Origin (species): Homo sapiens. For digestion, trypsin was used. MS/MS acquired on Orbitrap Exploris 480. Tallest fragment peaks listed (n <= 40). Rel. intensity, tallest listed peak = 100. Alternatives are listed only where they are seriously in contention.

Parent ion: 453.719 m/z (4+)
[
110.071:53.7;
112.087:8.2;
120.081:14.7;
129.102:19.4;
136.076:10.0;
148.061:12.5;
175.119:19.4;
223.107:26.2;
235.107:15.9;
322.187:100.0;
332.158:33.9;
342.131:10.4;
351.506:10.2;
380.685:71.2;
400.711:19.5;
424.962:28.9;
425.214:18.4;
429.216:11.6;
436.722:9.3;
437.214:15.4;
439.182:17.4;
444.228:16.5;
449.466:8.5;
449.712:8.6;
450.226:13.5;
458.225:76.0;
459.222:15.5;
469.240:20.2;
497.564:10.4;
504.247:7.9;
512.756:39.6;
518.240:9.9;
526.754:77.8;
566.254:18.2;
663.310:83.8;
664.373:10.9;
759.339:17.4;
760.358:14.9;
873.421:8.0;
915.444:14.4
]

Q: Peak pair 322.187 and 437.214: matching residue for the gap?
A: It works out to 115.027, which fits aspartate (D) (residue mass 115.027).

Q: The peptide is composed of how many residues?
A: 14 residues long.

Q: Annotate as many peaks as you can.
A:
immonium H 110.071
immonium R-NH3 112.087
immonium F 120.081
y1 175.119
a2 235.107
y2 322.187
y5 2+ 332.158
internal PED 342.131
b8 3+ 351.506
y6 2+ 380.685
y13 4+ 424.962
y13 4+ iso1 425.214
y3 437.214
internal PPED 439.182
precursor-NH3 4+ 449.466
b7-NH3 2+ 449.712
b7 2+ 458.225
b11 3+ 459.222
b12 3+ 497.564
b8-NH3 2+ 518.240
b8 2+ 526.754
y4 566.254
y5 663.310
b6 759.339
y6 760.358
b7 915.444

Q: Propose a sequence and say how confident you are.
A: DFRQPDRHPPEDFR
Conf.: 99%
Not ruled out: n/a